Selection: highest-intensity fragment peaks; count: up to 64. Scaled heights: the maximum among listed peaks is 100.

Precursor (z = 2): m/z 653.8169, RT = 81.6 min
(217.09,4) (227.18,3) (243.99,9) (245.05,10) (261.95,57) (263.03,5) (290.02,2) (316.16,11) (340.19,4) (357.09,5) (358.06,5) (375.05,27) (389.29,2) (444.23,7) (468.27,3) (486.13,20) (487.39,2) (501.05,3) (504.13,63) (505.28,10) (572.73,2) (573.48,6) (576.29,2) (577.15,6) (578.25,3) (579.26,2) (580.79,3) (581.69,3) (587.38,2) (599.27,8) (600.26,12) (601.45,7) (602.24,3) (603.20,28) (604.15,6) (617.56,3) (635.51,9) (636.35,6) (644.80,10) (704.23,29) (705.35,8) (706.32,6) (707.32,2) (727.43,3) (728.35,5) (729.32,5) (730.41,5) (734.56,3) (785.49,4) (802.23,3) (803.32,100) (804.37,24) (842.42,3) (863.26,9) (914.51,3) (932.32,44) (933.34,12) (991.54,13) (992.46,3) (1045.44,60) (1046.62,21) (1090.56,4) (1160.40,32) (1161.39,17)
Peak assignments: y2 261.95 | y3 375.05 | y4 504.13 | y5 603.20 | y7 863.26 | y8 991.54 | y9 1090.56 | b2 217.09 | b3 316.16 | b4 444.23 | b6 704.23 | b7 803.32 | b8 932.32 | b9 1045.44 | b10 1160.40 | y2-18 243.99 | y2-17 245.05 | y3-18 357.09 | y4-18 486.13 | parent-18^2 644.80 | y4 M+1 505.28 | y5 M+1 604.15 | b6 M+1 705.35 | b7 M+1 804.37 | b8 M+1 933.34 | y8 M+1 992.46 | b9 M+1 1046.62 | b10 M+1 1161.39
Likeliest peptide: TDVKEMVELDQ
Estimated confidence: 0.99
PTMs: none; Molecular formula: C54H91N13O22S; Calculated mass: 1305.6122 Da; Explained intensity: 81%; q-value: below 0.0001; Source protein: Uncharacterized lipoprotein YgdI (ygdI, P65292); Species: Escherichia coli

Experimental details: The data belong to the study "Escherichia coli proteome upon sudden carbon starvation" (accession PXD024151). organism=Escherichia coli. Proteins were cut into peptides with trypsin. Fragmentation by CID; spectra measured on LTQ Orbitrap Elite. Fragments were measured at unit resolution, so match them within 0.5 m/z.